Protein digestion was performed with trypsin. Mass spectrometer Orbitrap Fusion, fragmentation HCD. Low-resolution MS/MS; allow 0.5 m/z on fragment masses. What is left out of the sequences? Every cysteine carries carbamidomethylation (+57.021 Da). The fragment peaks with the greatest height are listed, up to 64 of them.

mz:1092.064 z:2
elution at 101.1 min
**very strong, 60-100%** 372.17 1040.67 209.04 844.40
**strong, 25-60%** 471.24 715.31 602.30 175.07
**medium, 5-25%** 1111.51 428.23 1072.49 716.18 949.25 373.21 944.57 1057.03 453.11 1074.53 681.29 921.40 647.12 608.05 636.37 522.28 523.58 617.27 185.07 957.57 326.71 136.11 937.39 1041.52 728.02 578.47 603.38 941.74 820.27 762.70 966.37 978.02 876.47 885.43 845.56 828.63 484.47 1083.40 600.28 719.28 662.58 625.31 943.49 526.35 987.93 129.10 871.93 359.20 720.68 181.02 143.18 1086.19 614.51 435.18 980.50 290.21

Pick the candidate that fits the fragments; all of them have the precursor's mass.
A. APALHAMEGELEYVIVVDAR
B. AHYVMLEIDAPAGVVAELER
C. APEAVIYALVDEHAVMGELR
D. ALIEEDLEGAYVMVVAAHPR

Final answer: B, AHYVMLEIDAPAGVVAELER.

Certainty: very high
Ion assignments:
175.07  y1
617.27  y5
943.49  y9
1040.67  y10
1111.51  y11
209.04  b2
372.17  b3
471.24  b4
602.30  b5
715.31  b6
844.40  b7
957.57  b8
1072.49  b9
600.28  y5-NH3
453.11  b4-H2O
181.02  a2
136.11  imm Y
373.21  b3 13C
603.38  b5 13C
716.18  b6 13C
845.56  b7 13C
1041.52  y10 13C